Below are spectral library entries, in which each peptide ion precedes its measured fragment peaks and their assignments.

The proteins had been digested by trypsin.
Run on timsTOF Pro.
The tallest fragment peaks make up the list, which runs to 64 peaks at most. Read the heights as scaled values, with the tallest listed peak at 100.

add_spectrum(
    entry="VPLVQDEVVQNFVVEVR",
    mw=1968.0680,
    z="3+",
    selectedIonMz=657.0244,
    ions=[(168.930,9.60),(274.185,6.40,"y(2)"),(316.161,9.92),(356.100,5.76),(361.183,9.28,"int NFV"),(386.200,8.80,"y(3)-NH3"),(405.150,7.52),(427.196,8.48),(429.230,5.60),(473.206,7.36),(489.773,6.88),(493.290,3.36),(502.249,3.84),(502.299,48.00,"y(4)"),(502.330,5.76),(520.311,5.28,"b(5)-NH3"),(553.282,7.36),(554.262,4.96),(554.280,7.52),(554.313,10.56),(561.777,12.81),(573.262,8.32),(573.277,9.28),(583.235,6.40),(601.362,22.72,"y(5)"),(602.362,33.59),(609.290,5.92),(609.395,4.64),(652.335,6.72),(652.373,10.88,"b(6)"),(652.547,7.04),(653.366,5.76),(666.343,8.64),(670.342,3.68),(684.870,3.84),(712.384,8.00),(734.397,5.76),(748.431,34.57,"y(6)"),(749.471,5.60),(753.404,13.28),(764.381,4.48,"b(7)-NH3"),(770.397,7.52),(781.406,100.00,"b(7)"),(782.382,7.04),(795.349,5.92),(798.386,6.08),(845.447,8.64,"y(7)-NH3"),(852.480,17.60,"a(8)"),(862.476,40.33,"y(7)"),(862.509,3.36),(880.471,72.95,"b(8)"),(951.553,6.88),(957.482,6.56),(974.500,10.08),(974.536,4.16),(979.548,26.07,"b(9)"),(979.587,5.44),(990.532,45.75,"y(8)"),(1001.493,7.20),(1072.577,15.36,"y(9)-NH3"),(1107.596,4.48,"b(10)"),(1223.647,4.48),(1333.684,6.56),(1542.806,5.76,"y(13)-H2O")]
)
Est. probability: 99%